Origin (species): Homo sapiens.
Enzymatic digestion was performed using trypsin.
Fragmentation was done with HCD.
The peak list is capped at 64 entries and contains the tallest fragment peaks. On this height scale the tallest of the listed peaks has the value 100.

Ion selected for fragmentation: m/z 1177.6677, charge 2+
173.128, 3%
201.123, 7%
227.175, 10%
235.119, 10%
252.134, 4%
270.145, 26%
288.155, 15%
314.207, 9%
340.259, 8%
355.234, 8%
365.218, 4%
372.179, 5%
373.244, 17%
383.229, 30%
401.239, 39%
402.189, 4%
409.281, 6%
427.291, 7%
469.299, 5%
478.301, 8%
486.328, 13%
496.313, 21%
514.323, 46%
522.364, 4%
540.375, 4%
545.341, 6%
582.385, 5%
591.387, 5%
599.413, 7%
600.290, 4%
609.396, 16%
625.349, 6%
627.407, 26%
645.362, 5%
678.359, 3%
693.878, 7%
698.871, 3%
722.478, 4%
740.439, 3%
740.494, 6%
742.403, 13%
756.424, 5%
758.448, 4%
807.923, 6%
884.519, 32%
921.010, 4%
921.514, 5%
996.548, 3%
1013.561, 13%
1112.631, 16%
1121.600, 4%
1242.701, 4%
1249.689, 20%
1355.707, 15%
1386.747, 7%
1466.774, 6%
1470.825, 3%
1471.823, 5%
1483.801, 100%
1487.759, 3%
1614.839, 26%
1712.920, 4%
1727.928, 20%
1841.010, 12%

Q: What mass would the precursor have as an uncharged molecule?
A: In daltons, 2353.321, from (m/z − 1.00728) × 2.

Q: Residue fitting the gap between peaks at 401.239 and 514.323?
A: The residue mass of leucine or isoleucine (L/I) is 113.084, which matches the gap of 113.084.

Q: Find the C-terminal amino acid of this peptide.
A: K = lysine.

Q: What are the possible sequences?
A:
* LSSLIILMPHHVEPLERLEK [98%]

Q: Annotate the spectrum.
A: a2 (173.128), b2 (201.123), int. LI (227.175), int. PH (235.119), b3-H2O (270.145), b3 (288.155), int. SLI (314.207), int. LII (340.259), int. PHH (372.179), a4 (373.244), b4-H2O (383.229), b4 (401.239), int. SLII (427.291), a5 (486.328), b5-H2O (496.313), b5 (514.323), y4 (545.341), a6 (599.413), int. PHHVE (600.290), b6-H2O (609.396), y10 2+ (625.349), b6 (627.407), y11 2+ (693.878), b7-H2O (722.478), b7 (740.494), y12 2+ (742.403), y13 2+ (807.923), y7 (884.519), y15 2+ (921.010), y15 2+ isotope (921.514), y8 (1013.561), y9 (1112.631), b11 (1242.701), y10 (1249.689), y11 (1386.747), y12-NH3 (1466.774), b13 (1470.825), b13 isotope (1471.823), y12 (1483.801), y13 (1614.839), y14 (1727.928), y15 (1841.010)

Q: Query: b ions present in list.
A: b2, b3, b4, b5, b6, b7, b11 and b13.

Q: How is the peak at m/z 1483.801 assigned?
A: m/z 1483.801 corresponds to y12, i.e. the last 12 residues (PHHVEPLERLEK), charge 1+.